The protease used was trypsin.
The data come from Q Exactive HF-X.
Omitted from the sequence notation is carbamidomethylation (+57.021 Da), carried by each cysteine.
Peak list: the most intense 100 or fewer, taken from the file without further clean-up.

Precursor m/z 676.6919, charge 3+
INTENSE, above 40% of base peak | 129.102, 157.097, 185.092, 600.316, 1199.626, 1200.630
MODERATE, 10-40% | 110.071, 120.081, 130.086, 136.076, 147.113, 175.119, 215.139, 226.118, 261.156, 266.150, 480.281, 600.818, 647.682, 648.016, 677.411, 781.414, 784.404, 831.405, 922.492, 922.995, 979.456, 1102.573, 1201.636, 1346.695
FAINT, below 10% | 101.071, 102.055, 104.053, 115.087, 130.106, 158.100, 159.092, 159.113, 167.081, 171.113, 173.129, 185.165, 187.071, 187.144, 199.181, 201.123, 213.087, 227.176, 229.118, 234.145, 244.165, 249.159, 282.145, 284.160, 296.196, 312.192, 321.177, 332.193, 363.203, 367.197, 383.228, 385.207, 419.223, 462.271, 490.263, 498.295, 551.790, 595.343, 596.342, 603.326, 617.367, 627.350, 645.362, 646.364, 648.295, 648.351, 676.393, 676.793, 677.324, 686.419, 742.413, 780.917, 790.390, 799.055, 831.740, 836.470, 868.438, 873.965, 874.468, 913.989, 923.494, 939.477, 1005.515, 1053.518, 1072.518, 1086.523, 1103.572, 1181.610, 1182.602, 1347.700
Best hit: SPPSVTLFPPSKEELSANK
Posterior probability: 98%
Theoretical neutral mass: 2027.0575 Da
Precursor mass error: -1.8 ppm
Backbone bonds with an ion: 13 of 18
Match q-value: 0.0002
Observed mass: 2027.054 Da
Peak identities:
mz,ion
102.055,imm(E)
120.081,imm(F)
129.102,y1-H2O
130.086,y1-NH3
130.106,y1-H2O M+1
147.113,y1
157.097,a2
158.100,a2 M+1
167.081,b2-H2O
173.129,int(VT-CO)
185.092,b2
187.144,int(TL-CO)
201.123,int(VT)
215.139,int(TL)
261.156,y2
266.150,int(PSV-H2O)
282.145,b3
284.160,int(PSV)
332.193,y3
385.207,int(PSVT)
419.223,y4
498.295,int(PSVTL)
551.790,y10 2+
595.343,int(PPSVTL)
600.316,y11 2+
600.818,y11 2+ M+1
645.362,int(PSVTLF)
646.364,int(PSVTLF) M+1
647.682,y18 3+
648.016,y18 3+ M+1
648.351,y18 3+ M+2
780.917,y14 2+
781.414,y14 2+ M+1
790.390,y7
873.965,y16 2+
874.468,y16 2+ M+1
922.492,y17 2+
922.995,y17 2+ M+1
923.494,y17 2+ M+2
1005.515,y9
1102.573,y10
1103.572,y10 M+1
1181.610,y11-H2O
1182.602,y11-NH3
1199.626,y11
1200.630,y11 M+1
1201.636,y11 M+2
1346.695,y12
1347.700,y12 M+1